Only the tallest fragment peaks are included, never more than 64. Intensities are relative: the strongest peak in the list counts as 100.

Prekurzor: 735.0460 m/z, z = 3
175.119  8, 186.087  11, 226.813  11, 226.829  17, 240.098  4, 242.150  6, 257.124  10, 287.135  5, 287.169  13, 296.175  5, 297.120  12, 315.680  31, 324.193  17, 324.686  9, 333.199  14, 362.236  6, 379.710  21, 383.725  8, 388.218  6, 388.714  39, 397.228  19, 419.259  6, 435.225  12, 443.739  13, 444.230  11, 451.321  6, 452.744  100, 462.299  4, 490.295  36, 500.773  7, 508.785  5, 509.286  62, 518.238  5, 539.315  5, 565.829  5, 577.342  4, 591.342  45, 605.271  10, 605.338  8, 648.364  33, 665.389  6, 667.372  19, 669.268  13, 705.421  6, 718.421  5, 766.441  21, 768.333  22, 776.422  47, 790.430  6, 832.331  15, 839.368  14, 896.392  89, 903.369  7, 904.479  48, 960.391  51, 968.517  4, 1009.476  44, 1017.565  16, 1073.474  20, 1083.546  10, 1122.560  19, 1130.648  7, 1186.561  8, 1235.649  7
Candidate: (tmtpro)-GQTGQQLLLGAYSEM(ox)MR
ID confidence: low
Close rivals: (tmtpro)-GQTGQQLLLGAYSEMM(ox)R (low)
Too few site-determining ions to place the modification firmly.
From protein: succinate dehydrogenase (sdhA, Q6MRQ0); Residues: 162-178; Measured neutral mass: 2202.116 Da
Peaks accounted for for the first candidate: 175.12 y(1) | 242.15 LGA internal | 287.14 QTG internal | 362.24 b(1) | 462.30 a(2) | 490.30 b(2) | 518.24 y(4)-CH4SO | 591.34 b(3) | 605.27 y(5)-CH4SO | 648.36 b(4) | 669.27 y(5) | 768.33 y(6)-CH4SO | 776.42 b(5) | 832.33 y(6) | 839.37 y(7)-CH4SO | 896.39 y(8)-CH4SO | 903.37 y(7) | 904.48 b(6) | 960.39 y(8) | 1009.48 y(9)-CH4SO | 1017.57 b(7) | 1073.47 y(9) | 1122.56 y(10)-CH4SO | 1130.65 b(8) | 1186.56 y(10) | 1235.65 y(11)-CH4SO

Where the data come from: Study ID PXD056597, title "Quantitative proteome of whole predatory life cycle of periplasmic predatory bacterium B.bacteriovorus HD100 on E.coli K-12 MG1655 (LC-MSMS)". Species of origin: Bdellovibrio bacteriovorus HD100. The sample: strain: HD100 and K-12 MG1655; material: cell pellet; genotype: wild type; medium: Ca/HEPES buffer. The peptides come from proteins digested with trypsin. Instrument used: Orbitrap Fusion Lumos.